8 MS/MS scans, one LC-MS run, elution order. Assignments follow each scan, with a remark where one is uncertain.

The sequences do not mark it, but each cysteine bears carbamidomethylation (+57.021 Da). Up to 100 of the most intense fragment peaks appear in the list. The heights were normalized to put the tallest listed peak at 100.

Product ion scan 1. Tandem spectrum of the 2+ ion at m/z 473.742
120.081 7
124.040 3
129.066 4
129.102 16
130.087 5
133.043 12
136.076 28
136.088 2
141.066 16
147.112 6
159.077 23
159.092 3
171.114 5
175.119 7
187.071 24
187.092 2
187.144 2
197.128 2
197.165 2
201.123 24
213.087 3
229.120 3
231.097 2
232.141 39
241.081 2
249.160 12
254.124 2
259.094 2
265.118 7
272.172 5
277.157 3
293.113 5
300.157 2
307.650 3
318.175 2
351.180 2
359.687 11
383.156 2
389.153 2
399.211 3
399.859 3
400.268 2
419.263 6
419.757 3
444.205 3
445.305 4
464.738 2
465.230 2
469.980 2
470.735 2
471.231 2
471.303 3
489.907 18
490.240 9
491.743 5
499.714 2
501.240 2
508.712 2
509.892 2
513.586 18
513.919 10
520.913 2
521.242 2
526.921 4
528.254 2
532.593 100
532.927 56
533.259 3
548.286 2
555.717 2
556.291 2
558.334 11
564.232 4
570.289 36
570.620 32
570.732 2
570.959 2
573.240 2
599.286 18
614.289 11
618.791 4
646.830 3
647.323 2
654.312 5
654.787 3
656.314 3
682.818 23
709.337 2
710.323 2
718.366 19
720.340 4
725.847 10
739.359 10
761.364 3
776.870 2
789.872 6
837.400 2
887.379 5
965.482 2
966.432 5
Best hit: DICSAKPR
Confidence in the match: moderate, 80%
Labelled peaks:
* 133.043 = Imm-C(cam)
* 175.119 = y1
* 201.123 = a2
* 229.120 = b2
* 272.172 = y2
* 359.687 = y6 2+
* 389.153 = b3
* 400.268 = y3
* 464.738 = precursor-H2O 2+
* 465.230 = precursor-NH3 2+
* 471.303 = y4
* 558.334 = y5
* 718.366 = y6

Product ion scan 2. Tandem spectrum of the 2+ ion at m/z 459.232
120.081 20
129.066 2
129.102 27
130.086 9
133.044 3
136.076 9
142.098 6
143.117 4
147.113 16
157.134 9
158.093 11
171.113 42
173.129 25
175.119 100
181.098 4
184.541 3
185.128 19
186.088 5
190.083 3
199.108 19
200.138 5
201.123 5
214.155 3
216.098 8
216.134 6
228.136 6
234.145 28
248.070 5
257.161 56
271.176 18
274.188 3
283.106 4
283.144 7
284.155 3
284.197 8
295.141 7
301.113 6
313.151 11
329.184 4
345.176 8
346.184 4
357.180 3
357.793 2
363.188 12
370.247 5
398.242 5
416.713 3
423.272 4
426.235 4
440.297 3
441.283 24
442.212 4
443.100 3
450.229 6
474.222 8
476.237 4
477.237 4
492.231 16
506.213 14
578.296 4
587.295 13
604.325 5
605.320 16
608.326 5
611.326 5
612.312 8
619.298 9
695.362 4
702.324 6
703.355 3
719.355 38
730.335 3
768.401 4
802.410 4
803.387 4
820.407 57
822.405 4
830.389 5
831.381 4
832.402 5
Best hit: PTNIEESK
Confidence in the match: very strong, 99%
Bond coverage: 7 of 7 | Specificity: one end was not made by the enzyme
Labelled peaks:
* 129.102 = y1-H2O
* 130.086 = y1-NH3
* 147.113 = y1
* 171.113 = a2
* 181.098 = b2-H2O
* 199.108 = b2
* 216.134 = y2-H2O
* 234.145 = y2
* 295.141 = b3-H2O
* 313.151 = b3
* 329.184 = int(TNI)
* 345.176 = y3-H2O
* 357.180 = int(NIE)
* 363.188 = y3
* 398.242 = a4
* 426.235 = b4
* 450.229 = precursor-H2O 2+
* 474.222 = y4-H2O
* 492.231 = y4
* 605.320 = y5
* 702.324 = y6-NH3
* 719.355 = y6
* 803.387 = y7-NH3
* 820.407 = y7

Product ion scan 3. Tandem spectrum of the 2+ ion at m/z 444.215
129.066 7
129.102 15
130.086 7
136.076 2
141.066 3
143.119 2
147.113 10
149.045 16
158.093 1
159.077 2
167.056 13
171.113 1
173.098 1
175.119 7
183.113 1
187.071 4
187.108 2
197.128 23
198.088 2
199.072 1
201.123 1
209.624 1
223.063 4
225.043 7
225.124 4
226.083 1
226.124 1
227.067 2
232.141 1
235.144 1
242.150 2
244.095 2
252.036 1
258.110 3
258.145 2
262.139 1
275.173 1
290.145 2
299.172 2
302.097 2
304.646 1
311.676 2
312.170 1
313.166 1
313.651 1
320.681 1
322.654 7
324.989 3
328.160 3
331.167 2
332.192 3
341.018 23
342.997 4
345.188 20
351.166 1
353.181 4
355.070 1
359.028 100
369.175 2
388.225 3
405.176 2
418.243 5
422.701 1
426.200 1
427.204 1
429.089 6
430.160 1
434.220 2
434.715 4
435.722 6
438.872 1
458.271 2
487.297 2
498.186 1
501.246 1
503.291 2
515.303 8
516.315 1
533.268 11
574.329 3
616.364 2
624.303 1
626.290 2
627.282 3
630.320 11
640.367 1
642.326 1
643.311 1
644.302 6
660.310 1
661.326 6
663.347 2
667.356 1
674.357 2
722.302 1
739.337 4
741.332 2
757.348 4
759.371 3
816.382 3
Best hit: AGEDGIP[Oxidation]GR
Confidence in the match: strong, 90%
Bond coverage: 8 of 8
Labelled peaks:
* 129.066 = b2
* 158.093 = y1-NH3
* 175.119 = y1
* 232.141 = y2
* 258.110 = b3
* 328.160 = y3-NH3
* 345.188 = y3
* 430.160 = b5
* 458.271 = y4
* 515.303 = y5
* 630.320 = y6
* 759.371 = y7
* 816.382 = y8

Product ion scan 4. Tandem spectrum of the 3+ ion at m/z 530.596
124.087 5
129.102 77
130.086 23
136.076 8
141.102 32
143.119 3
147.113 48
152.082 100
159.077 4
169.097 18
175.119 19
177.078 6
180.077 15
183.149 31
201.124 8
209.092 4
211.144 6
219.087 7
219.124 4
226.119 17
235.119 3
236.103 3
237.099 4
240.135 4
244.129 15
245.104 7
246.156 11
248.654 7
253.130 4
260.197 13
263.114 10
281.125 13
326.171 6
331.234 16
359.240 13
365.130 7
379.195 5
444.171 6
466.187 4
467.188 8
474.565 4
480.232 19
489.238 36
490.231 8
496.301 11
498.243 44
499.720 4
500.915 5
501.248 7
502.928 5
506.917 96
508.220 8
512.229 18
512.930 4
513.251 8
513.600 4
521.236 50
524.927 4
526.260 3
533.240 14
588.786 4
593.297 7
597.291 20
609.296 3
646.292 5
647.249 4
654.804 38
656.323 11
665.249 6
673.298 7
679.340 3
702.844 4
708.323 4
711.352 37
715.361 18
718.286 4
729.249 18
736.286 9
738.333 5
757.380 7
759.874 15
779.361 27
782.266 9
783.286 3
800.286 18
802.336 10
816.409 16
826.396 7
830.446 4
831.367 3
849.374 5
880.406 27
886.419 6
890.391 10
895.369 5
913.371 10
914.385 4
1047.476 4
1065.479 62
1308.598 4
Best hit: none found

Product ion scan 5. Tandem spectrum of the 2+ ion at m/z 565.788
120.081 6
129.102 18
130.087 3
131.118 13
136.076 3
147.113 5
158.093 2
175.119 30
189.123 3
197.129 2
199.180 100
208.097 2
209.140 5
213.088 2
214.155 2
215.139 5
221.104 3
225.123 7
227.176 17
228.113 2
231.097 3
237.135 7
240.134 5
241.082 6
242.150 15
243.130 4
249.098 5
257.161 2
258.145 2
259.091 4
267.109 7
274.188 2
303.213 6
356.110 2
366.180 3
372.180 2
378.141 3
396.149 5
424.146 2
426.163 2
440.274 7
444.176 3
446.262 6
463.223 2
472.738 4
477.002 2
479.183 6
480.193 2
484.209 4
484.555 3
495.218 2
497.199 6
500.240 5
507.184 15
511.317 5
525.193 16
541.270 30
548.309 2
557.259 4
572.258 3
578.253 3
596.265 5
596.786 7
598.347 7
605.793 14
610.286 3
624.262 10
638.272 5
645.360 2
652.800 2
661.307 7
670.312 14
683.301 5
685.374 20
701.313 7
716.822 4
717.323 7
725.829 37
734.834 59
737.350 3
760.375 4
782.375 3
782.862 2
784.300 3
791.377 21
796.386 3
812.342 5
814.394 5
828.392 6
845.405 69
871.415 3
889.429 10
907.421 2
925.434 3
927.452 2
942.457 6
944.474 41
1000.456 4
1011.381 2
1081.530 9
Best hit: IQEDAQKELG
Confidence in the match: moderate, 80%
Labelled peaks:
* 189.123 = y2
* 214.155 = a2
* 225.123 = b2-NH3
* 242.150 = b2
* 372.180 = y7-NH3 2+
* 446.262 = y4
* 463.223 = b8-NH3 2+
* 500.240 = y9-H2O 2+
* 557.259 = b5
* 645.360 = y6
* 796.386 = b7-NH3
* 871.415 = y8-H2O
* 889.429 = y8
* 925.434 = b8-NH3
* 942.457 = b8
* 1000.456 = y9-NH3

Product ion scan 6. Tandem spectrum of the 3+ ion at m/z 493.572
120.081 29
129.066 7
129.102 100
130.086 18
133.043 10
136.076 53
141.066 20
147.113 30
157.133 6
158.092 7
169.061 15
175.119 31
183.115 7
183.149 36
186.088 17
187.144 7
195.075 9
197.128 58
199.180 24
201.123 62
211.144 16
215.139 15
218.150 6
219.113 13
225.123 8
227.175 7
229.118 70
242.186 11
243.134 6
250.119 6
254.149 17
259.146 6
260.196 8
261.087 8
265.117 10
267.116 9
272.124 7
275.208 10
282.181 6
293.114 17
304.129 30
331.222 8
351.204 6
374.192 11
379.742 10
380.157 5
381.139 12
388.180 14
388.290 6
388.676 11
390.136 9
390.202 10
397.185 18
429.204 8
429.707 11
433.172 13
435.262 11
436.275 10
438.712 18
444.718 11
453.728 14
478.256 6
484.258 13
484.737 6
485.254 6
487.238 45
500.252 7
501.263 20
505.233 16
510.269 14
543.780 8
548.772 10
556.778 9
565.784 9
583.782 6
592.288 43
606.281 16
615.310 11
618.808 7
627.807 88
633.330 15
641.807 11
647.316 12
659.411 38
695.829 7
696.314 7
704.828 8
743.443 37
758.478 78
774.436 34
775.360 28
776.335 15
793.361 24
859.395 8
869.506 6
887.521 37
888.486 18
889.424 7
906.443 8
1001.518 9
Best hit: ANYE[Dehydrated]LLCKDNTR
Confidence in the match: moderate, 80%
Labelled peaks:
* 133.043 = Imm-C(cam)
* 136.076 = Imm-Y
* 158.092 = a2
* 169.061 = b2-NH3
* 175.119 = y1
* 186.088 = b2
* 388.180 = y6-H2O 2+
* 388.676 = y6-NH3 2+
* 390.202 = y3
* 397.185 = y6 2+
* 444.718 = y7-H2O 2+
* 453.728 = y7 2+
* 501.263 = y8-H2O 2+
* 505.233 = y4
* 510.269 = y8 2+
* 556.778 = y9-H2O 2+
* 565.784 = y9 2+
* 633.330 = y5
* 647.316 = y10 2+
* 695.829 = y11-NH3 2+
* 775.360 = y6-H2O
* 776.335 = y6-NH3
* 793.361 = y6
* 889.424 = y7-NH3
* 906.443 = y7
* 1001.518 = y8-H2O

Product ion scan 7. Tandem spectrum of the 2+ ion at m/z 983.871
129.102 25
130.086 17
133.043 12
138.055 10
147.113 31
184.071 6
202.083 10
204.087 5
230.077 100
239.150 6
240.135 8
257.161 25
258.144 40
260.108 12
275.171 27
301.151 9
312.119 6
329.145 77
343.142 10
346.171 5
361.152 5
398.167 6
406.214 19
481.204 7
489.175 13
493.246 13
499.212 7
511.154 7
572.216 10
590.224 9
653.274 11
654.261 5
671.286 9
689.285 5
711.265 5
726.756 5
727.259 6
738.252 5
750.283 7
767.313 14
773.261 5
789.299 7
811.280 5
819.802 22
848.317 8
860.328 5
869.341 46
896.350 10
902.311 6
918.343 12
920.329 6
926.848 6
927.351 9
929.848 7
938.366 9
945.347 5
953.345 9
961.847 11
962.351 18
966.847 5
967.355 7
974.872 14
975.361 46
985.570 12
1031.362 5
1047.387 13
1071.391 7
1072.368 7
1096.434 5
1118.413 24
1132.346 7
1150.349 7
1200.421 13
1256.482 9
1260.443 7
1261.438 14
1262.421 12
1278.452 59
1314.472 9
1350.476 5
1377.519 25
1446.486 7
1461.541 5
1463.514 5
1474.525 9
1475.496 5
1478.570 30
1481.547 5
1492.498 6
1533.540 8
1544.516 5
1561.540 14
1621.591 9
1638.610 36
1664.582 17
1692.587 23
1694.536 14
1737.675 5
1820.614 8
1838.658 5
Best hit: NDVCTVCAEENCSMQK, carrying a sodium ion in place of a proton (+21.982 Da) at an undetermined site
Confidence in the match: strong, 90%
Species: Dicentrarchus labrax
Labelled peaks:
* 129.102 = y1-H2O
* 130.086 = y1-NH3
* 133.043 = Imm-C(cam)
* 147.113 = y1
* 202.083 = a2
* 230.077 = b2
* 257.161 = y2-H2O
* 258.144 = y2-NH3
* 260.108 = int(VC)
* 275.171 = y2
* 301.151 = a3
* 312.119 = b3-NH3
* 329.145 = b3
* 343.142 = int(VCT-H2O)
* 361.152 = int(VCT)
* 406.214 = y3
* 489.175 = b4
* 493.246 = y4
* 572.216 = b5-H2O
* 590.224 = b5
* 653.274 = y5
* 671.286 = b6-H2O
* 689.285 = b6
* 750.283 = y6-NH3
* 767.313 = y6
* 811.280 = y13-NH3 2+
* 819.802 = y13 2+
* 860.328 = y14-H2O 2+
* 869.341 = y14 2+
* 896.350 = y7
* 918.343 = y15-NH3 2+
* 926.848 = y15 2+
* 927.351 = y15 2+ M+1
* 974.872 = precursor-H2O 2+
* 975.361 = precursor-NH3 2+
* 1047.387 = y8
* 1071.391 = b9
* 1118.413 = y9
* 1200.421 = b10
* 1260.443 = y10-H2O
* 1261.438 = y10-NH3
* 1278.452 = y10
* 1314.472 = b11
* 1377.519 = y11
* 1461.541 = y12-NH3
* 1474.525 = b12
* 1478.570 = y12
* 1533.540 = a13
* 1544.516 = b13-NH3
* 1561.540 = b13
* 1621.591 = y13-NH3
* 1638.610 = y13
* 1664.582 = a14
* 1692.587 = b14
* 1737.675 = y14
* 1820.614 = b15

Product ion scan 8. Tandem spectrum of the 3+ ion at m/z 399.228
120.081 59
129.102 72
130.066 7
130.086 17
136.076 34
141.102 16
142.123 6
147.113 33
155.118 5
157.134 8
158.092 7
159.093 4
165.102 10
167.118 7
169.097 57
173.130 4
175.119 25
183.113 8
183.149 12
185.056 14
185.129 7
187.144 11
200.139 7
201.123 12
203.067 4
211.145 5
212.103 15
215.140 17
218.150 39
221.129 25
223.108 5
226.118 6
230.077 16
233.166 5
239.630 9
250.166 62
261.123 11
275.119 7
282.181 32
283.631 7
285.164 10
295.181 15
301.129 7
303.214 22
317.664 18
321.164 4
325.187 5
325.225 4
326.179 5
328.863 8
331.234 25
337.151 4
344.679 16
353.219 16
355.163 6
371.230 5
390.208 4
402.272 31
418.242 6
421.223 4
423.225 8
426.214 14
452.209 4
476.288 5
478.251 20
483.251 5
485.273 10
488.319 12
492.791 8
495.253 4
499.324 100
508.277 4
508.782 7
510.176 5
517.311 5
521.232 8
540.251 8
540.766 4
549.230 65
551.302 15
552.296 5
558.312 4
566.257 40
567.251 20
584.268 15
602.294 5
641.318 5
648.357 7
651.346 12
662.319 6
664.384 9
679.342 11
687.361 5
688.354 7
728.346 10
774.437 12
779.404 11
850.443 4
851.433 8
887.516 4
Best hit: EDKPNIPAIAK
Confidence in the match: very strong, 99%
Bond coverage: 6 of 10 | Species: Dicentrarchus labrax | Specificity: one end was not made by the enzyme
Labelled peaks:
* 129.102 = y1-H2O
* 130.086 = y1-NH3
* 147.113 = y1
* 200.139 = y2-H2O
* 201.123 = y2-NH3
* 218.150 = y2
* 250.166 = y5 2+
* 282.181 = int(IPA)
* 283.631 = b5-H2O 2+
* 325.187 = int(PNI)
* 331.234 = y3
* 353.219 = int(PAIA)
* 355.163 = b3-H2O
* 402.272 = y4
* 499.324 = y5
* 566.257 = b5-H2O
* 584.268 = b5
* 679.342 = b6-H2O

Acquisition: Sampled organism(s): Dicentrarchus labrax. Sample details: material: blood serum. The protease used was trypsin. MS/MS acquired on Orbitrap Exploris 480.